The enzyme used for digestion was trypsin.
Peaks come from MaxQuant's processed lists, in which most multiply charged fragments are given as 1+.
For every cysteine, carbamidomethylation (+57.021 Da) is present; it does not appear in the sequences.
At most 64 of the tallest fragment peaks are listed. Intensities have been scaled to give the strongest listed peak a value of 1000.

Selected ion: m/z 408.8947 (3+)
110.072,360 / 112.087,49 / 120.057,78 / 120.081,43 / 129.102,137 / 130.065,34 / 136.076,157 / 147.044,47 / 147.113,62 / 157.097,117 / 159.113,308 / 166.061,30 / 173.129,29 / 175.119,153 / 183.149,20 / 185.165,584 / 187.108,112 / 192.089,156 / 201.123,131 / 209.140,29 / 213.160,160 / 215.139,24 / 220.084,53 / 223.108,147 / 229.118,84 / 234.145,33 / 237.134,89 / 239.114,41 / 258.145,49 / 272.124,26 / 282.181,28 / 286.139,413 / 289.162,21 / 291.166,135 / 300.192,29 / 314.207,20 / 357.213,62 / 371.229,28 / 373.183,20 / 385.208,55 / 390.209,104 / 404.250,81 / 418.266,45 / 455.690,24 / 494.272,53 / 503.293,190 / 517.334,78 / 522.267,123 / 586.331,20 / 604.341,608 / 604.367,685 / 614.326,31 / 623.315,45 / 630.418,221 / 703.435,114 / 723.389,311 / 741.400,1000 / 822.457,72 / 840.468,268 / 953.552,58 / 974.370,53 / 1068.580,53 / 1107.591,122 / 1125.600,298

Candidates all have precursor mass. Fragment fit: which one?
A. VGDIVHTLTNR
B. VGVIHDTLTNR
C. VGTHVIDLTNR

VGDIVHTLTNR (A).

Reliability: 0.99
Peaks accounted for: immonium H at 110.072 | immonium R-NH3 at 112.087 | a2 at 129.102 | b2 at 157.097 | y1 at 175.119 | internal IV-CO at 185.165 | internal DI-CO at 201.123 | internal VH-CO at 209.140 | internal IV at 213.160 | internal TL at 215.139 | internal DI at 229.118 | internal VH at 237.134 | internal HT at 239.114 | b3 at 272.124 | internal GDI at 286.139 | y2 at 289.162 | a4 at 357.213 | y3-NH3 at 373.183 | b4 at 385.208 | y3 at 390.209 | y4 at 503.293 | y5-H2O at 586.331 | y5 at 604.341 | y6-H2O at 723.389 | y6 at 741.400 | y7-H2O at 822.457 | y7 at 840.468 | y8 at 953.552 | y9 at 1068.580 | y10-H2O at 1107.591 | y10 at 1125.600